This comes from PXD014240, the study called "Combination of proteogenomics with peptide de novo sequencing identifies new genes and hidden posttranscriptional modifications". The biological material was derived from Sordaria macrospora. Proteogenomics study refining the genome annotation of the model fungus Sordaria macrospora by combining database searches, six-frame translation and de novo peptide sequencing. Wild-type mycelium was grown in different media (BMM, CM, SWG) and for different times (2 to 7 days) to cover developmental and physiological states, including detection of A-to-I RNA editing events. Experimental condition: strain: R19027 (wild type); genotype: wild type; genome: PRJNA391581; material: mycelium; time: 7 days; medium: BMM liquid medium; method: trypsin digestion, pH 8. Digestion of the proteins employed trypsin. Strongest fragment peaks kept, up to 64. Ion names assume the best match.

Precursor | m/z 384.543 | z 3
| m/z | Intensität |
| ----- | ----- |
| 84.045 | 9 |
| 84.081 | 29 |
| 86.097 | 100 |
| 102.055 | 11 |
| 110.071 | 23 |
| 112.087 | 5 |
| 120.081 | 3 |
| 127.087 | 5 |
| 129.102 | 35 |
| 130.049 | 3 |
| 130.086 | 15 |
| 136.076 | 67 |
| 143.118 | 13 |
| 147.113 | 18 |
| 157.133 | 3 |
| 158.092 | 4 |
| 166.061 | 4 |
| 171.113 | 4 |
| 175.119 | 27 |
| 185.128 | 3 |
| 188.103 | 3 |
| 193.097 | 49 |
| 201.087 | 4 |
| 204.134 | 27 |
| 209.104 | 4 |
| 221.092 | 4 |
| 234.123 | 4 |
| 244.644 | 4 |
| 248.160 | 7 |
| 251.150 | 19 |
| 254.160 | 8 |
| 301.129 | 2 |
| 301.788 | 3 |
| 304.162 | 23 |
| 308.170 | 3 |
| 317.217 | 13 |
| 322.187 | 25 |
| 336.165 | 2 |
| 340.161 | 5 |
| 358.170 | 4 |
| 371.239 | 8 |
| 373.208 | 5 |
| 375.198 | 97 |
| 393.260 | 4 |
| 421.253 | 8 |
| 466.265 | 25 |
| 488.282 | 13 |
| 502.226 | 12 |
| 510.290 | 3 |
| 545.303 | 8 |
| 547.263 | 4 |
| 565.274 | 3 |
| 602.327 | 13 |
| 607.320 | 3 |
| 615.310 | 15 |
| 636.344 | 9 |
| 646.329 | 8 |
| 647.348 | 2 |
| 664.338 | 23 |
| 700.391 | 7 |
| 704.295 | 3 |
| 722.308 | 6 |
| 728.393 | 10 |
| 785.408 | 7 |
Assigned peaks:
  86.097 imm L/I
  375.198 y3
  175.119 y1
  322.187 b3
  664.338 b7
  304.162 y2
  110.071 imm H
  251.150 b2
  488.282 y4
  143.118 AV-CO internal
  602.327 y6
  102.055 imm E
  84.045 imm E-H2O
  636.344 a7
  545.303 y5
  421.253 b4
  646.329 b7-H2O
  112.087 imm R-NH3
  358.170 y3-NH3
  244.644 y4^2+
  171.113 AV internal
  201.087 AE internal
  393.260 a4
  158.092 y1-NH3
  209.104 HA internal
  188.103 y3^2+
  308.170 HAV internal
  157.133 LA-CO internal
  185.128 LA internal
  607.320 b6
Proposed peptides:
* IHAVEGGLAER (prob. 99%)
Modifications: none; Cleavages seen: 9 of 10; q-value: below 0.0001; Neutral mass: 1150.607 Da; Order not fixed by the main ion series: I1-H2